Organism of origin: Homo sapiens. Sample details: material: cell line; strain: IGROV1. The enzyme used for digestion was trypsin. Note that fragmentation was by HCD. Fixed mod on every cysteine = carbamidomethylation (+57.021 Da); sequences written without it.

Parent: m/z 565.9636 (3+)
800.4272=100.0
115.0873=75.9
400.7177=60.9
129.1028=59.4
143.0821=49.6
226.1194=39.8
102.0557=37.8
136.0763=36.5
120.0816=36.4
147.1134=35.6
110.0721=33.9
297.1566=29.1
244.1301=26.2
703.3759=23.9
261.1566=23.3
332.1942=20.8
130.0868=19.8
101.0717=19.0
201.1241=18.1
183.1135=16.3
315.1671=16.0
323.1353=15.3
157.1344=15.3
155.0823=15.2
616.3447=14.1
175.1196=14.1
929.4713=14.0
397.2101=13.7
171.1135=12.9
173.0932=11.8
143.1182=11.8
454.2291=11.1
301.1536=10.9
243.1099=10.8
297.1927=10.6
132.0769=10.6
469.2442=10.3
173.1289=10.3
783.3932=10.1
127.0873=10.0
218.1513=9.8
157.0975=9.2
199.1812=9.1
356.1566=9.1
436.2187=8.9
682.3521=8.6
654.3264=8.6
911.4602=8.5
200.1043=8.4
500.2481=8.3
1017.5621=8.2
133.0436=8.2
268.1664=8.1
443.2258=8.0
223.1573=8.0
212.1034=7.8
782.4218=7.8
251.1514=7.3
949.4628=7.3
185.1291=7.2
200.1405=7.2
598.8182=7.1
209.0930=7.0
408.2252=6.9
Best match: [Carbamyl]-VTAQGPGLEPSGNIANK
Chance of being right: 99%
PTMs: carbamylation on the N-terminus
Calculated monoisotopic mass: 1694.8588 Da
Share of listed intensity explained: 73%
Bond coverage: 13 of 16
Residues whose order the peaks leave open: P6-G7, G12-I14
Peak assignments: 101.0717 is Imm-Q | 102.0557 is Imm-E | 115.0873 is a1 | 127.0873 is GP-CO internal | 129.1028 is y1-H2O | 130.0868 is y1-NH3 | 143.0821 is b1 | 143.1182 is GL-CO internal | 147.1134 is y1 | 155.0823 is GP internal | 157.1344 is IA-CO internal | 171.1135 is GL internal | 173.0932 is TA internal | 185.1291 is IA internal | 200.1043 is AQ internal | 212.1034 is GPG internal | 226.1194 is b2-H2O | 244.1301 is b2 | 261.1566 is y2 | 268.1664 is PGL internal | 297.1566 is b3-H2O | 301.1536 is TAQ internal | 315.1671 is b3 | 332.1942 is y3 | 356.1566 is PSGN internal | 397.2101 is PGLE internal | 400.7177 is y8 2+ | 443.2258 is b4 | 469.2442 is PSGNI internal | 500.2481 is b5 | 598.8182 is y12 2+ | 616.3447 is y6 | 654.3264 is b7 | 682.3521 is y14-H2O 2+ | 703.3759 is y7 | 782.4218 is y8-H2O | 800.4272 is y8 | 911.4602 is y9-H2O | 929.4713 is y9